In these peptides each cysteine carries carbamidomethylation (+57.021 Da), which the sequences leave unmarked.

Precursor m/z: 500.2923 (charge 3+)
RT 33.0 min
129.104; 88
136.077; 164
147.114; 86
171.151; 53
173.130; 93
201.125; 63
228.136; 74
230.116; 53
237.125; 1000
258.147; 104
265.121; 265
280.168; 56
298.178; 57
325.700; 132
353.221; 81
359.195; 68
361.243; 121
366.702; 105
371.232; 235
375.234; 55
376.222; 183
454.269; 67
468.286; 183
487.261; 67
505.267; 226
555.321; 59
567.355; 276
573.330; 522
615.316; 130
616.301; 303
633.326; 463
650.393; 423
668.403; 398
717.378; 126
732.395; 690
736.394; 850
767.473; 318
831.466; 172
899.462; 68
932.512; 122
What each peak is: 129.10: y1-H2O, 147.11: y1, 173.13: int VT-CO, 201.13: int VT, 228.14: int VQ, 230.12: int TQ, 258.15: b2, 280.17: int PVT-H2O, 298.18: int PVT, 325.70: b6-H2O(2+), 353.22: b3-H2O, 359.20: y3-NH3, 366.70: y6(2+), 371.23: b3, 375.23: b7-H2O(2+), 376.22: y3, 468.29: b4, 505.27: y4, 567.36: b5, 615.32: y5-H2O, 616.30: y5-NH3, 633.33: y5, 650.39: b6-H2O, 668.40: b6, 732.40: y6, 767.47: b7, 831.47: y7, 932.51: y8
Leading candidate: KEIPVTVVQETQK, 0.99
PTMs: none; Monoisotopic mass: 1497.8403 Da; Mass error: +9.9 ppm; Source protein: Sentrin-specific protease 1 (SENP1, Q9P0U3); Position in protein: 396-408; Measured neutral mass: 1497.855 Da; Stretches of unproven order: K1-E2, T11-Q12

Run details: Sample species: Homo sapiens. Fragmentation: HCD.